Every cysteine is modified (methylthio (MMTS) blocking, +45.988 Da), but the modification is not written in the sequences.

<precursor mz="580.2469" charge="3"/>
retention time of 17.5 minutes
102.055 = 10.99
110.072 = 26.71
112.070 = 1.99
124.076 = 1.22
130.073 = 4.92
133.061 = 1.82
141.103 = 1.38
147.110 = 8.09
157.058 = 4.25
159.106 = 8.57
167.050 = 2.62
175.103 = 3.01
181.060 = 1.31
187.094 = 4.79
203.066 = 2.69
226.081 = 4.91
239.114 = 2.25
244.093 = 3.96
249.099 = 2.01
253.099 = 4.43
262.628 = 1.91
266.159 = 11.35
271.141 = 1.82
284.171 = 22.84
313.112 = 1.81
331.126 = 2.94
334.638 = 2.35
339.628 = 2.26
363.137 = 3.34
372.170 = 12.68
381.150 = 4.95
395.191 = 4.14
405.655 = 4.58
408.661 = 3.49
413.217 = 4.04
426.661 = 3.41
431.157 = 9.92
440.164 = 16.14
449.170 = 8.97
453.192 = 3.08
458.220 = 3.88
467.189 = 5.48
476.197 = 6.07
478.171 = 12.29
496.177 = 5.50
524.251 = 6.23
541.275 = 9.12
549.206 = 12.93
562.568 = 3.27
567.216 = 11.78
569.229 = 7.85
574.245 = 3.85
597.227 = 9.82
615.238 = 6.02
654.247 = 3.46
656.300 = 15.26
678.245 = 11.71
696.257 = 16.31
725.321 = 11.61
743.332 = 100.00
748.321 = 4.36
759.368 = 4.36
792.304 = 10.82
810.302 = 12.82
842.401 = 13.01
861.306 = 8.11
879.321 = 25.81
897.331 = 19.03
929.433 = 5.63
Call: ENHDAENSVSDQEHK
Estimated probability: 99%
Molecular formula: C68H103N23O31
Monoisotopic mass: 1737.7190 Da
Precursor error: -0.1 ppm
Cleavages seen: 13 of 14
From protein: Pleckstrin homology domain containing O2 (PLEKHO2, A0A8V0ZAA0)
Protein positions: 242-256
Order not shown by the fragments: E1-N2
Fragment matches:
a1 102.06
immonium H 110.07
y1 147.11
SD internal 203.07
b2-H2O 226.08
b2 244.09
y4-NH3++ 262.63
y4++ 271.14
y2 284.17
ENS-H2O internal 313.11
ENS internal 331.13
b6-H2O++ 339.63
b3-H2O 363.14
y6++ 372.17
b3 381.15
b7++ 405.66
y3 413.22
b8-H2O++ 440.16
b8++ 449.17
b4-H2O 478.17
b4 496.18
y4-NH3 524.25
y4 541.28
b5-H2O 549.21
b5 567.22
precursor-H2O+++ 574.25
y5 656.30
b6-H2O 678.25
b6 696.26
y6-H2O 725.32
y6 743.33
y13++ 748.32
b7 810.30
y7 842.40
b8-H2O 879.32
b8 897.33
y8 929.43

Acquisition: Biological source: Gallus gallus. Sample details: strain: specific-pathogen-free White Leghorn; material: spleen; time: 4 days post-infection. Digest: trypsin. Instrument | Q Exactive.